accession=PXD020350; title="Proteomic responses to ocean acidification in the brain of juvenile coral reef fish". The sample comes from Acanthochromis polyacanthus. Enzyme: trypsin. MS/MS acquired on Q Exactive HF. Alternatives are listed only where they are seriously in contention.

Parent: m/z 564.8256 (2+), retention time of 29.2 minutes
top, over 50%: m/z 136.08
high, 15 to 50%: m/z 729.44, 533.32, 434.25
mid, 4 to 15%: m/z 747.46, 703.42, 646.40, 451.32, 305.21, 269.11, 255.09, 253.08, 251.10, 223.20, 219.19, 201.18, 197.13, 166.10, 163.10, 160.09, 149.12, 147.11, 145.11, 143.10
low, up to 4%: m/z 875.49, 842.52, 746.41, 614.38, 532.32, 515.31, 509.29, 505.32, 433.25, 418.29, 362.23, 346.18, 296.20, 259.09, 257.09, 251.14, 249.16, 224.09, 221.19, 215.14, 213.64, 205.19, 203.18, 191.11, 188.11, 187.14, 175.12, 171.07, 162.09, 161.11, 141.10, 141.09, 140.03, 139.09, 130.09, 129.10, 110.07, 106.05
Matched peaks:
y1	106.05
immonium Y	136.08
IT-CO internal	187.14
IT-H2O internal	197.13
IT internal	215.14
y2-H2O	251.10
y2	269.11
b1	434.25
a2	505.32
b2-H2O	515.31
b2	533.32
b3	646.40
b4-H2O	729.44
b4	747.46
b5-H2O	842.52
ID: [+304.2054]-EVITIYS
Certainty: 99%
Competing matches: -
Modifications: an iTRAQ 8-plex tag on the N-terminus
Formula: C45[13C]7H85N10[15N]O16
Precursor mass error: -1.3 ppm
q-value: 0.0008
Neutral mass: 1127.637 Da
Order taken from the database: none